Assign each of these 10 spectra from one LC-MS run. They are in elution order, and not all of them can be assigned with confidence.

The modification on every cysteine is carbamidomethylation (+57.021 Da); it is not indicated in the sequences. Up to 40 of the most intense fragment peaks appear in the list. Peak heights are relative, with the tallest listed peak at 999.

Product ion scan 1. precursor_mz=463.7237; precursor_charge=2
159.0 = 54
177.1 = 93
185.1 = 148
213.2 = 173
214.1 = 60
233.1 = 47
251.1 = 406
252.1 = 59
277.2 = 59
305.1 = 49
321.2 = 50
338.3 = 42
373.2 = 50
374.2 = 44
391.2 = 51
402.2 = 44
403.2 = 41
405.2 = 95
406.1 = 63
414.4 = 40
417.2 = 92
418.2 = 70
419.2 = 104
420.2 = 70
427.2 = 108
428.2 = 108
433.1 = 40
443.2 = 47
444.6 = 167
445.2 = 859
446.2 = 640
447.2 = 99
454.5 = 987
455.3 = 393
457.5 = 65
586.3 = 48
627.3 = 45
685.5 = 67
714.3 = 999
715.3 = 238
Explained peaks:
y2 +YR 338.3
y4 +CQ[Deamidated] 627.3
y5 +S 714.3
y6(2+) +L 414.4
b2 +VL 213.2
y2-NH3 321.2
y6-H2O(2+) 405.2
a2 185.1
p-H2O(2+) 454.5
y5 13C 715.3
Best candidate: VLSCQ[Deamidated]YR
Confidence in the match: fairly high
Modifications: deamidation on Q5; Formula: C39H63N11O13S; Monoisotopic mass: 925.4328 Da; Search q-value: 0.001

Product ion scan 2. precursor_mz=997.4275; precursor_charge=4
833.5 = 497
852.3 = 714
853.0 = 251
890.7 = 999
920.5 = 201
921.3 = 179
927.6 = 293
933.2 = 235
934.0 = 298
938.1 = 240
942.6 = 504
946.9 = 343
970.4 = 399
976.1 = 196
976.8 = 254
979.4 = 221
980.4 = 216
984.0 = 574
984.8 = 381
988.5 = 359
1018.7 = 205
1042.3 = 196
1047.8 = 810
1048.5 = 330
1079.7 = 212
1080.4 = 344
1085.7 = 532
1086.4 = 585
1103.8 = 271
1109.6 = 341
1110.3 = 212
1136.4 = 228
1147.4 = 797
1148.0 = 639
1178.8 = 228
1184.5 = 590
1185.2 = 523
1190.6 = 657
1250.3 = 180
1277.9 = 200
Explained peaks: -
Best candidate: none found

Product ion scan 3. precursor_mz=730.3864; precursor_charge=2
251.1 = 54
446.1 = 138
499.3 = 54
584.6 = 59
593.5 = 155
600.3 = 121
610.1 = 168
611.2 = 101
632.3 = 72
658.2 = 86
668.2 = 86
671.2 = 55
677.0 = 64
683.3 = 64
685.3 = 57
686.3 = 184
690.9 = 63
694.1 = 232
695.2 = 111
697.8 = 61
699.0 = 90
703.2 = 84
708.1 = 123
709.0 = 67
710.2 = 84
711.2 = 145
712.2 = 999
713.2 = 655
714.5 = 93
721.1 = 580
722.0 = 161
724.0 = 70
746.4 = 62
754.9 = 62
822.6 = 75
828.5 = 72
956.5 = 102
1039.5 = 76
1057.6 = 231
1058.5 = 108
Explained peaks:
y5 499.3
y6 +T 600.3
y8 +DI 828.5
y9 +Q 956.5
y10 +T 1057.6
y11(2+) +K 593.5
y12(2+) +E 658.2
b7 746.4
y10-H2O 1039.5
p-H2O(2+) 721.1
y10 13C 1058.5
Best candidate: GSEKTQDITGGLPR selected as M+1
Confidence in the match: high
Modifications: none; Formula: C60H103N19O23; Monoisotopic mass: 1457.7474 Da; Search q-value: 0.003

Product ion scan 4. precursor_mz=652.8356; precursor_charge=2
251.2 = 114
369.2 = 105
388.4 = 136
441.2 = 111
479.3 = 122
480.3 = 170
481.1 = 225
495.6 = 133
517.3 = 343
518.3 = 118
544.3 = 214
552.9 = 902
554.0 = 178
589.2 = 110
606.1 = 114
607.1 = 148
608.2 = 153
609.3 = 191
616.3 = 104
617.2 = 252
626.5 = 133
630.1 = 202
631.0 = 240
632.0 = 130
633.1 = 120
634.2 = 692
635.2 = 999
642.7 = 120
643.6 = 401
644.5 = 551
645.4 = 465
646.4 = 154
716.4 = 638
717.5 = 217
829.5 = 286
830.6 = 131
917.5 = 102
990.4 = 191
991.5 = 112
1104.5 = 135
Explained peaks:
y3 +NVR 388.4
y4 +E 517.3
y5 +K 645.4
y6 +A 716.4
y7 +L 829.5
y9 +N[Deamidated]C 1104.5
y9(2+) 552.9
y10(2+) +L 609.3
b5 589.2
b8 +AKE 917.5
p-H2O(2+) 643.6
y4 13C 518.3
y5 13C 646.4
y6 13C 717.5
y7 13C 830.6
Best candidate: SLN[Deamidated]CLAKENVR
Confidence in the match: medium

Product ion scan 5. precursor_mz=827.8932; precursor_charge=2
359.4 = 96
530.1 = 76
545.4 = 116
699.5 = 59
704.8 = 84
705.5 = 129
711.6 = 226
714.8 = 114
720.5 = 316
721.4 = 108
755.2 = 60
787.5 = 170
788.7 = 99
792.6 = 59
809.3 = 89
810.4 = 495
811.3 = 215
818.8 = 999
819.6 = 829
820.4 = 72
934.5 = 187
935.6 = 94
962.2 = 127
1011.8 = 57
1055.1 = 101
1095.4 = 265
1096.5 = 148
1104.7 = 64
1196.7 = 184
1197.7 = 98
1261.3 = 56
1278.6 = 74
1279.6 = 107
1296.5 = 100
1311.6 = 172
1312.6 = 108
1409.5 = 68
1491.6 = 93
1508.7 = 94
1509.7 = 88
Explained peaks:
y3 +LVK 359.4
y5 +SV 545.4
y9 1095.4
y10 +T 1196.7
y11 +D 1311.6
b11 1296.5
b12 +L 1409.5
b13 +V 1508.7
y12-H2O(2+) 711.6
b11-H2O 1278.6
b11-NH3 1279.6
b13-NH3 1491.6
b6 or y12(2+) 720.5
p-H2O(2+) 818.8
y9 13C 1096.5
y11 13C 1312.6
b13 13C 1509.7
Best candidate: TNQDTCFNQ[Deamidated]SVLVK
Confidence in the match: low
Alternatives: TNQDTCFN[Deamidated]QSVLVK (very low)
Localization is not certain.

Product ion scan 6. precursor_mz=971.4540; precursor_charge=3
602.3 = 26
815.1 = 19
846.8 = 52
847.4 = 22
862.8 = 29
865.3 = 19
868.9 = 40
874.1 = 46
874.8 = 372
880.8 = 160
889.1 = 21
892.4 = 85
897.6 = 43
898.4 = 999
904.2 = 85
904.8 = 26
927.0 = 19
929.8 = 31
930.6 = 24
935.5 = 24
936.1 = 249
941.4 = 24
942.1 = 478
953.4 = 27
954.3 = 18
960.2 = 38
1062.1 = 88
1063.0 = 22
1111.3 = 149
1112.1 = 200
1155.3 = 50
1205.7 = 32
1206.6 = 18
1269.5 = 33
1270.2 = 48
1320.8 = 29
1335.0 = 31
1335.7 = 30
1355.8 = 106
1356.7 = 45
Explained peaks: -
Best candidate: unassigned

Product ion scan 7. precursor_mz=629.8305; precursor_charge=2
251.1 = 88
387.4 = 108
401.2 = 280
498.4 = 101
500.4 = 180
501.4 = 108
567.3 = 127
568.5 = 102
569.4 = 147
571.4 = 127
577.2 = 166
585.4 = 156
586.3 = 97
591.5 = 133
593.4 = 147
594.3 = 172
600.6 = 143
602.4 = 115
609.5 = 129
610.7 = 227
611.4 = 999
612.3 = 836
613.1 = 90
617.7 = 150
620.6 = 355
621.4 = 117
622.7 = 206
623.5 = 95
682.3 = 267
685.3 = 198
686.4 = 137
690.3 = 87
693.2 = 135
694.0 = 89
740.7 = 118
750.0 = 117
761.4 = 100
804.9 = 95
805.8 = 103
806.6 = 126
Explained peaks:
y5 577.2
y6 +I 690.3
y7 +A 761.4
b5 498.4
b6 +A 569.4
b7 +I 682.3
p-H2O(2+) 620.6
Best candidate: GIDIVAINDLTD
Confidence in the match: low

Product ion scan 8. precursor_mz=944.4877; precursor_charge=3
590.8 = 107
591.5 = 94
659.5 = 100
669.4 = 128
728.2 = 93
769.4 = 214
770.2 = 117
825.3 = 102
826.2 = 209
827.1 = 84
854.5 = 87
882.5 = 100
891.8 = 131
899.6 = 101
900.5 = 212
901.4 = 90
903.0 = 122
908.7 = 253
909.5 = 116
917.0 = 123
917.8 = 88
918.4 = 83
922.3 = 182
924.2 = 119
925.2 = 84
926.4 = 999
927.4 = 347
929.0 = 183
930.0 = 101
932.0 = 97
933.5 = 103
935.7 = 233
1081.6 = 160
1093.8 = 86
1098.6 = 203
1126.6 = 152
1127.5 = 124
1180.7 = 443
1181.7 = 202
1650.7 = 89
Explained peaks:
y6 669.4
y11 1180.7
y11(2+) 590.8
y25(3+) 891.8
b15(2+) 769.4
b16 +I 1650.7
b16(2+) 826.2
b21(2+) 1081.6
y11 13C 1181.7
Best candidate: ASYGIMVARGDMGVEIPAEDVPIAQLK selected as M+1
Confidence in the match: low

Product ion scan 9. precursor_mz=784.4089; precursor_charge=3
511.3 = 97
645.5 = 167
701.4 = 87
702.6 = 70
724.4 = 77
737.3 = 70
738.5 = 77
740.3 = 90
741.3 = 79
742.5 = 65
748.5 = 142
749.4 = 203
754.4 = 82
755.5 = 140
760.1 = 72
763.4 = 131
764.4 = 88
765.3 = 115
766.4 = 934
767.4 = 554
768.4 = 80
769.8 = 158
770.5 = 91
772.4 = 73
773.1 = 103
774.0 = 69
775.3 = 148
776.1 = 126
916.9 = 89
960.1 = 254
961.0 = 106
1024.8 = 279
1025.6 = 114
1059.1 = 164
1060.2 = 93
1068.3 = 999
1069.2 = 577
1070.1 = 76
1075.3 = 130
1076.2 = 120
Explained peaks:
y6 701.4
y11(2+) 645.5
y16(2+) 916.9
y19(2+) +SES 1068.3
Best candidate: SKSESSN[Deamidated]LLDMSIEKLNLSVR
Confidence in the match: very low
Alternatives: SKSESSNLLDMSIEKLNLSVR selected as M+1 (very low); SKSESSNLLDMSIEKLN[Deamidated]LSVR (very low)

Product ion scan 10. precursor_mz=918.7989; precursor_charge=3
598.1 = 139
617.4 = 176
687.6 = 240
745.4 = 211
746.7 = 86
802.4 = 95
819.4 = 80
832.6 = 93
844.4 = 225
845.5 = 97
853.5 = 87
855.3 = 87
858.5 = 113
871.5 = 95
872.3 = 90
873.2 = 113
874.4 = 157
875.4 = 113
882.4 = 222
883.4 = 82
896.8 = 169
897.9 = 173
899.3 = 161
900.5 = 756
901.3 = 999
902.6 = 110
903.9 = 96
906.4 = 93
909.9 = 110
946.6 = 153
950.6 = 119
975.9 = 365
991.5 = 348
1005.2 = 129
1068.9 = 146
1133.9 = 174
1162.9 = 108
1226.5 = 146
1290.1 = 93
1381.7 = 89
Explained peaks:
y4 617.4
y5 +Q 745.4
y6 +V 844.4
y7 +F 991.5
y11(2+) 687.6
y19(2+) 1133.9
b16(2+) 832.6
b19(2+) +VFV 1005.2
b20(2+) +Q 1068.9
b22(2+) +WQ 1226.5
b23(2+) +Q 1290.1
b17-H2O(2+) 873.2
y16(2+) or b18-H2O(2+) 946.6
y6 13C 845.5
Best candidate: ESATVTCLVKGFSPADVFVQWQQR selected as M+1
Confidence in the match: fairly high
Modifications: only the fixed ones; Formula: C123H189N33O37S; Monoisotopic mass: 2752.3643 Da; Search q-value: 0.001

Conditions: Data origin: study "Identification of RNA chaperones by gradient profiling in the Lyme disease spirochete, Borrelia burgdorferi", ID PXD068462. Sampled organism(s): Borreliella burgdorferi. The sample: run type: fraction series; strain: B31-5A4; material: cell lysate; medium: BSK-II medium; extract: glycerol gradient 10-40% fraction; fraction: fraction 5. Digestion was done with trypsin. Tandem mass spectra were obtained on LTQ Orbitrap Velos by means of CID fragmentation. Fragment tolerance: 0.5 m/z.